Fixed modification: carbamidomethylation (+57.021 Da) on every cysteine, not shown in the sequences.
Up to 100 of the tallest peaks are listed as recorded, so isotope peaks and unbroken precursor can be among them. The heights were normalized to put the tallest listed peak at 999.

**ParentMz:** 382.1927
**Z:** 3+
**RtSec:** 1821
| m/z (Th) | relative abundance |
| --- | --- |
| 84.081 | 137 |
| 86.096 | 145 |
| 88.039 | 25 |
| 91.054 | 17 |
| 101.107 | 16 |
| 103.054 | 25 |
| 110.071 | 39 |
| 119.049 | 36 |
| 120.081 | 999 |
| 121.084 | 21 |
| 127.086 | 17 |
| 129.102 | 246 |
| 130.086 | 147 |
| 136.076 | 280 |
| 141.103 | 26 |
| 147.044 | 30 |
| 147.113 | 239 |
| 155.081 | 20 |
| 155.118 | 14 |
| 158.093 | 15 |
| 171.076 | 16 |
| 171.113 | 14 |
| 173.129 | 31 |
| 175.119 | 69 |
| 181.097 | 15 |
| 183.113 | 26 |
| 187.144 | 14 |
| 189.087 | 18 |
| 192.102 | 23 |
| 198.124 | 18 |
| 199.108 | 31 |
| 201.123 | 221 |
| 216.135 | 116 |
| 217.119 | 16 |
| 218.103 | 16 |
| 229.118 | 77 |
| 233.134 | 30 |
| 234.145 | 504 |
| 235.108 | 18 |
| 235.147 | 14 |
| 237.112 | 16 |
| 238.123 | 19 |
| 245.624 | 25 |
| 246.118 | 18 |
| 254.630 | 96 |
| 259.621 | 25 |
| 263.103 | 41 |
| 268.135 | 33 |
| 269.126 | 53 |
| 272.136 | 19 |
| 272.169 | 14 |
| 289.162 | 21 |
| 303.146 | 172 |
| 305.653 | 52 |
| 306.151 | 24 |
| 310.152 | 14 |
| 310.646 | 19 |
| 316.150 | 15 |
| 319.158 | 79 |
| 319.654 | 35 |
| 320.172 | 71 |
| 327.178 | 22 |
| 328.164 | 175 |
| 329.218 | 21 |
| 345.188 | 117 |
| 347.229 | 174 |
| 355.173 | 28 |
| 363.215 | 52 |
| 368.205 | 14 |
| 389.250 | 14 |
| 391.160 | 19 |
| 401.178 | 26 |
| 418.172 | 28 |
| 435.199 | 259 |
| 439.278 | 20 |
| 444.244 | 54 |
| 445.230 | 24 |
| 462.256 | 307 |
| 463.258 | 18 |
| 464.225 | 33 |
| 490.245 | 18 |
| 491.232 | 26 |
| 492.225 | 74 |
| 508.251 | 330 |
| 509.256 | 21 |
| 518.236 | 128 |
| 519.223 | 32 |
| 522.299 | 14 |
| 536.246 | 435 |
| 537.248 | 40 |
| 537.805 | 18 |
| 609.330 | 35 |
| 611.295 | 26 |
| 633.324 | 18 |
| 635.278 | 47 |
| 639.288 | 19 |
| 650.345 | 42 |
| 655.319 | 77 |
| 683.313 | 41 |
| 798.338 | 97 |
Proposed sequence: YRDTFDLSK
Confidence: 99%
Modifications: none
Precursor error: +0.2 ppm
Bonds covered: 7 of 8
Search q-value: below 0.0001
Order not shown by the fragments: Y1-R2
Ion assignments:
y1: 147.113
y2: 234.145
y3: 347.229
y4: 462.256
y5: 609.330
b2: 320.172
b3: 435.199
b3^2: 218.103
b4: 536.246
b5: 683.313
b6: 798.338
y1-H2O: 129.102
y1-NH3: 130.086
y2-H2O: 216.135
y2-NH3: 217.119
y3-H2O: 329.218
y4-H2O: 444.244
y4-NH3: 445.230
b2-NH3: 303.146
b3-NH3: 418.172
b4-H2O: 518.236
b4-NH3: 519.223
b4-H2O^2: 259.621
b6-NH3^2: 391.160
a4: 508.251
a5: 655.319
internal LS-CO: 173.129
internal LS-H2O: 183.113
internal LS: 201.123
internal DL: 229.118
internal FD-CO: 235.108
internal FD: 263.103
internal RD: 272.136
internal DLS: 316.150
Imm-K-NH3: 84.081
Imm-L/I: 86.096
Imm-D: 88.039
Imm-K: 101.107
Imm-F: 120.081
Imm-Y: 136.076
Imm-F M+1: 121.084
y2 M+1: 235.147
y4 M+1: 463.258
a4 M+1: 509.256
b4 M+1: 537.248

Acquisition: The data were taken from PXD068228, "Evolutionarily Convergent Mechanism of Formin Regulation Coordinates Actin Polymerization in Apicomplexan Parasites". The sample is from Toxoplasma gondii ME49. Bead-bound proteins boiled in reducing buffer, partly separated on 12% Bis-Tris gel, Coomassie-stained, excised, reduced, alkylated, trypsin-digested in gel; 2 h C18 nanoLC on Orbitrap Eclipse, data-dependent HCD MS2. Protease for the digest: trypsin. Spectrometer: Orbitrap Eclipse.